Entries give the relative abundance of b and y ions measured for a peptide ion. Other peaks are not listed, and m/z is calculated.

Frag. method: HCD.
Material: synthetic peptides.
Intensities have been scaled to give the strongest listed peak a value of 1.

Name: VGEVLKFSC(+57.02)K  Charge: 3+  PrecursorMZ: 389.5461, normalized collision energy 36
<pre>
m/z 147.113, Int. 0.25 y_1
m/z 157.097, Int. 0.10 b_2
m/z 271.126, Int. 0.03 y_4++
m/z 286.140, Int. 0.51 b_3
m/z 307.143, Int. 0.55 y_2
m/z 335.173, Int. 0.07 y_5++
m/z 391.715, Int. 0.06 y_6++
m/z 394.175, Int. 0.70 y_3
m/z 441.249, Int. 0.04 y_7++
m/z 534.281, Int. 0.03 y_9++
m/z 541.244, Int. 1.00 y_4
m/z 669.339, Int. 0.61 y_5
m/z 782.423, Int. 0.40 y_6
m/z 881.491, Int. 0.11 y_7
</pre>

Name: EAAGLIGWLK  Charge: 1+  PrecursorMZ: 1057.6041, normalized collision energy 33
<pre>
m/z 147.113, Int. 0.19 y_1
m/z 260.197, Int. 0.41 y_2
m/z 272.124, Int. 0.10 b_3
m/z 329.146, Int. 0.28 b_4
m/z 442.230, Int. 0.57 b_5
m/z 446.276, Int. 0.37 y_3
m/z 503.298, Int. 1.00 y_4
m/z 555.314, Int. 0.14 b_6
m/z 612.335, Int. 0.18 b_7
m/z 616.382, Int. 0.61 y_5
m/z 729.466, Int. 0.14 y_6
m/z 786.487, Int. 0.10 y_7
m/z 798.414, Int. 0.22 b_8
m/z 857.524, Int. 0.16 y_8
m/z 911.499, Int. 0.13 b_9
</pre>

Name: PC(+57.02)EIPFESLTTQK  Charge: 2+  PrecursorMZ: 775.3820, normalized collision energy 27
<pre>
m/z 147.113, Int. 0.02 y_1
m/z 258.091, Int. 0.20 b_2
m/z 275.171, Int. 0.01 y_2
m/z 376.219, Int. 0.03 y_3
m/z 387.133, Int. 0.47 b_3
m/z 477.267, Int. 0.04 y_4
m/z 500.217, Int. 0.43 b_4
m/z 525.777, Int. 0.01 y_9++
m/z 590.351, Int. 0.01 y_5
m/z 597.270, Int. 0.01 b_5
m/z 677.383, Int. 0.05 y_6
m/z 726.856, Int. 0.02 y_12++
m/z 806.425, Int. 0.02 y_7
m/z 873.381, Int. 0.02 b_7
m/z 953.494, Int. 0.03 y_8
m/z 1050.547, Int. 1.00 y_9
m/z 1073.497, Int. 0.01 b_9
m/z 1163.631, Int. 0.11 y_10
m/z 1292.673, Int. 0.13 y_11
m/z 1452.704, Int. 0.03 y_12
</pre>